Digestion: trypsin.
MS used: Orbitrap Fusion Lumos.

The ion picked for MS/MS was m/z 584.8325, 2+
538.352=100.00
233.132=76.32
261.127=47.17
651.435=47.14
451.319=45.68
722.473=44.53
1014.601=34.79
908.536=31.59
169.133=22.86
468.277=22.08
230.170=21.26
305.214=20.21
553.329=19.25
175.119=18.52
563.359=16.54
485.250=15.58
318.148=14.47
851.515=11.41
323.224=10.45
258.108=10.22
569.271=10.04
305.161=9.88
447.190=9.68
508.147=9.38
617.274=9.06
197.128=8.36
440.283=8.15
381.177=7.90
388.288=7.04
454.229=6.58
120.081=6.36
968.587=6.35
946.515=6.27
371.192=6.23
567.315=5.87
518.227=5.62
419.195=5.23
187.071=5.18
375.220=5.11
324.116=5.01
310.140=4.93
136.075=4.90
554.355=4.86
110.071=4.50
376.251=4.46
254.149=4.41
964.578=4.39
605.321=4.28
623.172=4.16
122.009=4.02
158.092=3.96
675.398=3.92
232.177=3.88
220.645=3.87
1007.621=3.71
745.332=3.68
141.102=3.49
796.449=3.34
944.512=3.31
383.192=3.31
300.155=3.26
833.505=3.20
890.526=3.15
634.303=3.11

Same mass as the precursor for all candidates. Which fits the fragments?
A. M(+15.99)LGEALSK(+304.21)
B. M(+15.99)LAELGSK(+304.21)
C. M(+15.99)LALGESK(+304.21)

(A)

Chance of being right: 99%
Peak identities:
- internal-GE, 187.071
- b2-64, 197.128
- a2, 233.132
- b3-64, 254.149
- internal-GEA, 258.108
- b2, 261.127
- internal-LGE, 300.155
- tag ion, 305.214
- b3, 318.148
- internal-LGEA, 371.192
- b4-64, 383.192
- a4, 419.195
- b4, 447.190
- y1, 451.319
- b5-64, 454.229
- b5, 518.227
- y2, 538.352
- b6-64, 567.315
- y3, 651.435
- y4, 722.473
- y5-18, 833.505
- y5, 851.515
- y6-18, 890.526
- y6, 908.536